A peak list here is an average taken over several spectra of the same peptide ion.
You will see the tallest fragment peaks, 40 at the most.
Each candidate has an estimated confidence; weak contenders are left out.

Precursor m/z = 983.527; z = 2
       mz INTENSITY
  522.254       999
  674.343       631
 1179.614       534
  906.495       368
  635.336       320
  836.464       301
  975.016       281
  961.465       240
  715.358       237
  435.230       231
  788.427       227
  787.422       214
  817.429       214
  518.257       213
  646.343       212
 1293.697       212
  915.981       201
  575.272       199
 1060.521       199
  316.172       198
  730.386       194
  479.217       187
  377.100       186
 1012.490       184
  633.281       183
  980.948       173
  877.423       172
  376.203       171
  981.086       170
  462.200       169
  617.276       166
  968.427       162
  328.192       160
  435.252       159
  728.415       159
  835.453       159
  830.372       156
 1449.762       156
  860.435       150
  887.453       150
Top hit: LFADAGVIC(cam)IASLISPYR
Assignment confidence: 99%
Close rivals: none found
Mods: carbamidomethylation on C9
Molecular formula: C90H144N22O25S
Calculated mass: 1965.0394 Da
Peak labels:
y4: 522.254
b7: 674.343
y10: 1179.614
y8: 906.495
y5: 635.336
precursor-NH3^2: 975.016
y3: 435.230
b8: 787.422
y7-H2O: 817.429
b5: 518.257
a7: 646.343
b6: 575.272
b10: 1060.521
y7: 835.453

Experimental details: Origin (species): Zea mays. Fragmented by CID.